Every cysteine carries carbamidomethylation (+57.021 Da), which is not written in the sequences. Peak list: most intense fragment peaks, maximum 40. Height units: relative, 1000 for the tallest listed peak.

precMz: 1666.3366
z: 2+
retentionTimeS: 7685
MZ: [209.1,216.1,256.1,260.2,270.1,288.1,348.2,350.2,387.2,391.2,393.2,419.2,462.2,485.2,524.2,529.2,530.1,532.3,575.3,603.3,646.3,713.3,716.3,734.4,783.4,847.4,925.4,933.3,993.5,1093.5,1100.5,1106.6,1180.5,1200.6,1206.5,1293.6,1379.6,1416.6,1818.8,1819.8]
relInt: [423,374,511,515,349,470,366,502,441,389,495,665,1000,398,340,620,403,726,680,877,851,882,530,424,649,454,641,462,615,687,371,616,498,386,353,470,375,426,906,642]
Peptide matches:
#1 VTGETNTDDLSPAPDAWSRPDIPLHALAMLK [probable, 90%]
Modifications: none; Formula: C146H231N39O48S; Mass error: +1.0 ppm; Share of listed intensity explained: 39%; Bond coverage: 12 of 30; From protein: Aconitate hydratase B (acnB, P36683); Neutral mass: 3330.659 Da; Order not fixed by the main ion series: V1-E4, T5-D9, L10-S11, P12-D15, A16-D21, P23-L24, L30-K31
Fragment annotation:
| m/z | ion |
|---|---|
| 260.2 | y2 |
| 387.2 | b4 |
| 391.2 | y3 |
| 462.2 | y4 |
| 575.3 | y5 |
| 646.3 | y6 |
| 783.4 | y7 |
| 933.3 | b9 |
| 993.5 | y9 |
| 1100.5 | y20(2+) |
| 1106.6 | y10 |
| 1200.6 | y22(2+) |
| 1818.8 | y16 |
| 1819.8 | y16+i |

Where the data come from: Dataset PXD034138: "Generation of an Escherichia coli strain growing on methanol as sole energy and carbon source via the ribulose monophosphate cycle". Source species: Escherichia coli. Experimental condition: material: cells. Digestion enzyme: trypsin. Mass spectrometer: Orbitrap Fusion Lumos. The fragment scans are low resolution (about ±0.5 m/z).